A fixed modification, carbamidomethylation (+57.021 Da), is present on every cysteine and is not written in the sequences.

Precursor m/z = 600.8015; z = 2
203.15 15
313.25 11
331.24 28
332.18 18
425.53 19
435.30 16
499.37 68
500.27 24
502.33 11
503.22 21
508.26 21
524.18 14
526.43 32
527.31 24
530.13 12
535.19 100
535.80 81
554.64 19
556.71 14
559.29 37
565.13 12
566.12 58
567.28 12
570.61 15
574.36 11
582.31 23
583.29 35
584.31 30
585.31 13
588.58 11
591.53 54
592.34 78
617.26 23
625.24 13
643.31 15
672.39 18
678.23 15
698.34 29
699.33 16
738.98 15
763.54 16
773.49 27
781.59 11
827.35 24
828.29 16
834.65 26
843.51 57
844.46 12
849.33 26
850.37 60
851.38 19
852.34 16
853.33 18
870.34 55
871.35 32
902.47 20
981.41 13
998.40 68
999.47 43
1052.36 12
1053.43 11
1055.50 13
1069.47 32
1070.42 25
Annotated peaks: 203.15 is y2 +AL; 331.24 is y3 +Q; 527.31 is y5 +PV; 584.31 is y6 +G; 698.34 is y7 +N; 827.35 is y8 +E; 503.22 is b4; 617.26 is b5 +N; 870.34 is b8 +GPV; 998.40 is b9 +Q; 1069.47 is b10 +A; 313.25 is y3-H2O; 853.33 is b8-NH3; 981.41 is b9-NH3; 1052.36 is b10-NH3; 591.53 is parent-H2O^2; 585.31 is y6 M+1; 699.33 is y7 M+1; 828.29 is y8 M+1; 871.35 is b8 M+1; 999.47 is b9 M+1; 1070.42 is b10 M+1
Top candidate: ELMENGPVQAL
Match probability: 99%
Formula: C51H85N13O18S
Calculated monoisotopic mass: 1199.5856 Da
Mass error: +2.3 ppm
Share of listed intensity explained: 35%
Cleavage: one end was not made by the enzyme

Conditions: The biological source of the sample is Homo sapiens. Conditions of this sample: material: epiretinal membrane; clinical group: idiopathic epiretinal membrane. The enzyme used for digestion was trypsin. How were the spectra acquired? On Orbitrap Fusion, using CID. Fragments were measured at unit resolution, so match them within 0.5 m/z.